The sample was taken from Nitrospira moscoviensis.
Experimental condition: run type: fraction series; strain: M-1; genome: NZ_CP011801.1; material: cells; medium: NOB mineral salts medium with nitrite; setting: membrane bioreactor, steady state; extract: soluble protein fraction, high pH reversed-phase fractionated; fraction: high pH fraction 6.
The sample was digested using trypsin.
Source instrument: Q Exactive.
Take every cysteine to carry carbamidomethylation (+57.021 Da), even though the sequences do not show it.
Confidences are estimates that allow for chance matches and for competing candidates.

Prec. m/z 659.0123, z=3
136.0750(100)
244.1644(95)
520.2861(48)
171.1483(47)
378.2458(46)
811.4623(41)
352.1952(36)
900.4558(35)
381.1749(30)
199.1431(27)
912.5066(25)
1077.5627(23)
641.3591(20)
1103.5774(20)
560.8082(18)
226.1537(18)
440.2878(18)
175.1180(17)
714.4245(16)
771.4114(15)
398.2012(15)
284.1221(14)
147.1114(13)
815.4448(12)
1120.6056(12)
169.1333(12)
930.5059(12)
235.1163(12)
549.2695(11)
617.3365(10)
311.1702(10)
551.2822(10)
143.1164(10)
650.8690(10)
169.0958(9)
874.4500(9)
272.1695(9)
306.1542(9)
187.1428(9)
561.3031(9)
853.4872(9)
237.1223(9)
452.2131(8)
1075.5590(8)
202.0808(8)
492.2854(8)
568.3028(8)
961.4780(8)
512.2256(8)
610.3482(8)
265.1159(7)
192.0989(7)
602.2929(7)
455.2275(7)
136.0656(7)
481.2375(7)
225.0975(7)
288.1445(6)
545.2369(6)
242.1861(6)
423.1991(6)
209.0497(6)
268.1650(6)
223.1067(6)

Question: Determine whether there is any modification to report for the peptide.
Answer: No, there is none to report.

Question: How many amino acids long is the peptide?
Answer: The peptide is 19 residues long.

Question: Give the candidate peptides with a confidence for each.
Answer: TIHPAPPGEYTGLSNPVPK, probability 0.99

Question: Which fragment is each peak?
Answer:
- imm(Y), 136.0750
- y2, 244.1644
- b5, 520.2861
- y8, 811.4623
- b3, 352.1952
- b9, 900.4558
- PPGE internal, 381.1749
- y9, 912.5066
- y6, 641.3591
- y2-18, 226.1537
- y4, 440.2878
- b8, 771.4114
- SNPV internal, 398.2012
- PGE internal, 284.1221
- y1, 147.1114
- HP internal, 235.1163
- b6, 617.3365
- NPV internal, 311.1702
- PA internal, 169.0958
- HPA internal, 306.1542
- a2, 187.1428
- YT-28 internal, 237.1223
- y10, 1075.5590
- SN internal, 202.0808
- YT internal, 265.1159
- b12-18^2+, 602.2929